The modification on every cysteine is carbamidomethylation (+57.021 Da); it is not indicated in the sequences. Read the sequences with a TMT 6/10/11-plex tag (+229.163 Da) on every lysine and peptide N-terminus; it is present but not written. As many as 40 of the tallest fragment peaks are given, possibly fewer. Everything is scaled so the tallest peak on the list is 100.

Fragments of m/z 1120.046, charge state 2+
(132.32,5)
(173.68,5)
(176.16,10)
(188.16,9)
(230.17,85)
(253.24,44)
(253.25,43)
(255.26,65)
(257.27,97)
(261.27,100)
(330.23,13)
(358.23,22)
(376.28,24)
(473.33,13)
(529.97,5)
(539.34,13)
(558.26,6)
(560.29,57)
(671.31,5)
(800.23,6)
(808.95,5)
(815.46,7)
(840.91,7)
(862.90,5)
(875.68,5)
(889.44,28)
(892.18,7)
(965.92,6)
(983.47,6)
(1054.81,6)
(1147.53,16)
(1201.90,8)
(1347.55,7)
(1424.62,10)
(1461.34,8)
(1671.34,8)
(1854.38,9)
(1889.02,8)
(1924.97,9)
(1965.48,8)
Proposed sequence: QSDITDEEYNEFYK
Est. probability: 99%
Modifications: only the fixed ones | Theoretical neutral mass: 2238.0734 Da | Explained intensity: 34% | Bonds covered: 7 of 13 | From protein: Heat shock protein 90kDa beta (MGAL_10B072105, A0A8B6BR27) | Location: 357-370
Peak assignments: whole tag at 230.17; b3 at 560.29; b6 at 889.44; y1 at 376.28; b1 at 358.23; b8 at 1147.53; a1 at 330.23; y2 at 539.34; b10 at 1424.62; y4 at 815.46

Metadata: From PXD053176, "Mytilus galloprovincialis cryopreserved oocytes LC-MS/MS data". Sample from Mytilus galloprovincialis. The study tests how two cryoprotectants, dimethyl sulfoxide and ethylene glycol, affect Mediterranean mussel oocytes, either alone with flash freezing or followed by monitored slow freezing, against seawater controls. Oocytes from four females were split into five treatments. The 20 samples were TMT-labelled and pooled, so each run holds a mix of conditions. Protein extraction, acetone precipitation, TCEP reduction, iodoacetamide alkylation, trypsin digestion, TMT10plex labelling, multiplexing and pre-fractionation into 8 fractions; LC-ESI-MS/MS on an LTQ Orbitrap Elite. Proteolysis: trypsin. Instrument used: LTQ Orbitrap Elite.